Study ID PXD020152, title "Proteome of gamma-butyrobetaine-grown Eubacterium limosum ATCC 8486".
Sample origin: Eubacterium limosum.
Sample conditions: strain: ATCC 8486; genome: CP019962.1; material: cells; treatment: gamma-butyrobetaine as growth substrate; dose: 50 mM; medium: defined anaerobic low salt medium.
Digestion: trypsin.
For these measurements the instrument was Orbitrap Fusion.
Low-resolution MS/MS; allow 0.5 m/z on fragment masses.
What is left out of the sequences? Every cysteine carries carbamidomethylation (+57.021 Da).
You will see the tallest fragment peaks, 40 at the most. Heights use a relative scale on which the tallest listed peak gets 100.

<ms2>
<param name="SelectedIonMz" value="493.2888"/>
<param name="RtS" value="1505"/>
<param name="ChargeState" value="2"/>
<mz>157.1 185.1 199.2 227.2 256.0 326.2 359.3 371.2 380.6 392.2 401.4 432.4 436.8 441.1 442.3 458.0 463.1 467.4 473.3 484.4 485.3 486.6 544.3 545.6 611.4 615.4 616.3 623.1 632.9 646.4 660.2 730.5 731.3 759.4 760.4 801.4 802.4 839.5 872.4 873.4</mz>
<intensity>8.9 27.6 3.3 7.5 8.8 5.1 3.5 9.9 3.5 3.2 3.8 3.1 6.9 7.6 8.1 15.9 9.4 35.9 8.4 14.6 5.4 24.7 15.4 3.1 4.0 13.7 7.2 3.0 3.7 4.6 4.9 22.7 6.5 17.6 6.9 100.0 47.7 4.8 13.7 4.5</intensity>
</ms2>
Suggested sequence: IAADAANVLK - 0.99
Formula: C43H76N12O14
Theoretical neutral mass: 984.5604 Da
Precursor mass error: +2.7 ppm
Neutral mass: 984.563 Da
Residues whose order the peaks leave open: V8-L9
Peak annotations:
mz,ion
157.1,a2+
185.1,b2+
256.0,b3+
359.3,y3+
371.2,b4+
392.2,y8-H2O++
401.4,y8++
436.8,y9++
442.3,b5+
473.3,y4+
484.4,precursor-H2O++
544.3,y5+
615.4,y6+
616.3,y6+ isotope
730.5,y7+
731.3,y7+ isotope
801.4,y8+
802.4,y8+ isotope
839.5,b9+
872.4,y9+
873.4,y9+ isotope